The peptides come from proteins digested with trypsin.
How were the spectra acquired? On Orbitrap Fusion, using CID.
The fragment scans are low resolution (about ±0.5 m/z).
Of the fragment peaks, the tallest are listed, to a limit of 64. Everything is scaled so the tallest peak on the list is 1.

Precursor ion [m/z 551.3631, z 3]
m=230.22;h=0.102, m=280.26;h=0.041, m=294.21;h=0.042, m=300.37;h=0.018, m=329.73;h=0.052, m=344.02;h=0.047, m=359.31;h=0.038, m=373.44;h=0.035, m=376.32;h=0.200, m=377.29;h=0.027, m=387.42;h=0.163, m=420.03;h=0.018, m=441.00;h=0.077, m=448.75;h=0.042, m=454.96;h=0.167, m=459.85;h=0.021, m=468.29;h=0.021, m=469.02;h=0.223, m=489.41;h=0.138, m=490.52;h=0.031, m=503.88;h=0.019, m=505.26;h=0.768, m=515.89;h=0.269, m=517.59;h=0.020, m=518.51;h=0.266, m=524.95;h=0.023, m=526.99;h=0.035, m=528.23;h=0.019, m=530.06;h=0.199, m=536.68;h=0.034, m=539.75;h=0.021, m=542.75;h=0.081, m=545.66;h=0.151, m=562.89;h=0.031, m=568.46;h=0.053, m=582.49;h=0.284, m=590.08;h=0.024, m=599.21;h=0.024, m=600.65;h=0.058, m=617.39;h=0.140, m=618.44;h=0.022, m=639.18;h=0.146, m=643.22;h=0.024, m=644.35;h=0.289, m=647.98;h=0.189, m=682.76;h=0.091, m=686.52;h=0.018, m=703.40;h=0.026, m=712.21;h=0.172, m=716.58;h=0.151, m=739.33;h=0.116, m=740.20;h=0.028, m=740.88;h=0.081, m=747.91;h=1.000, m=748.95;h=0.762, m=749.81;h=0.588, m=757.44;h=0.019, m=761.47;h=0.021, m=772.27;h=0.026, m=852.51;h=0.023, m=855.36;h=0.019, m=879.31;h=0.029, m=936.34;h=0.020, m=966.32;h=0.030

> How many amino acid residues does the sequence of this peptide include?
Its length is 8 residues.

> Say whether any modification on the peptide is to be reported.
Yes. Reportable: a TMT 6/10/11-plex tag on the N-terminus, a TMT 6/10/11-plex tag on K1 and a TMT 6/10/11-plex tag on K8.

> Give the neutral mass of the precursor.
1651.067 Da, the result of (m/z minus 1.00728) times 3.

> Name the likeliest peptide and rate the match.
(tmt)-K(tmt)VSYVQLK(tmt) (secure)

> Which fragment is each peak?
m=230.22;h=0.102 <?>, m=280.26;h=0.041 <?>, m=294.21;h=0.042 <?>, m=300.37;h=0.018 <?>, m=329.73;h=0.052 <?>, m=344.02;h=0.047 <?>, m=359.31;h=0.038 <?>, m=373.44;h=0.035 <?>, m=376.32;h=0.200 <y1>, m=377.29;h=0.027 <y1 13C>, m=387.42;h=0.163 <b3^2>, m=420.03;h=0.018 <?>, m=441.00;h=0.077 <?>, m=448.75;h=0.042 <?>, m=454.96;h=0.167 <?>, m=459.85;h=0.021 <?>, m=468.29;h=0.021 <?>, m=469.02;h=0.223 <b4^2>, m=489.41;h=0.138 <y2>, m=490.52;h=0.031 <y2 13C>, m=503.88;h=0.019 <?>, m=505.26;h=0.768 <?>, m=515.89;h=0.269 <?>, m=517.59;h=0.020 <?>, m=518.51;h=0.266 <b5^2>, m=524.95;h=0.023 <?>, m=526.99;h=0.035 <?>, m=528.23;h=0.019 <?>, m=530.06;h=0.199 <?>, m=536.68;h=0.034 <?>, m=539.75;h=0.021 <?>, m=542.75;h=0.081 <?>, m=545.66;h=0.151 <parent-18^3>, m=562.89;h=0.031 <?>, m=568.46;h=0.053 <?>, m=582.49;h=0.284 <b6^2>, m=590.08;h=0.024 <?>, m=599.21;h=0.024 <?>, m=600.65;h=0.058 <?>, m=617.39;h=0.140 <y3>, m=618.44;h=0.022 <y3 13C>, m=639.18;h=0.146 <b7^2>, m=643.22;h=0.024 <?>, m=644.35;h=0.289 <?>, m=647.98;h=0.189 <?>, m=682.76;h=0.091 <?>, m=686.52;h=0.018 <b2>, m=703.40;h=0.026 <?>, m=712.21;h=0.172 <?>, m=716.58;h=0.151 <y4>, m=739.33;h=0.116 <?>, m=740.20;h=0.028 <?>, m=740.88;h=0.081 <?>, m=747.91;h=1.000 <?>, m=748.95;h=0.762 <?>, m=749.81;h=0.588 <?>, m=757.44;h=0.019 <?>, m=761.47;h=0.021 <?>, m=772.27;h=0.026 <?>, m=852.51;h=0.023 <?>, m=855.36;h=0.019 <?>, m=879.31;h=0.029 <?>, m=936.34;h=0.020 <?>, m=966.32;h=0.030 <?>

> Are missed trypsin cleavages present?
Yes: after K1 (1 in all).

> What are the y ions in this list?
y1, y2, y3 and y4.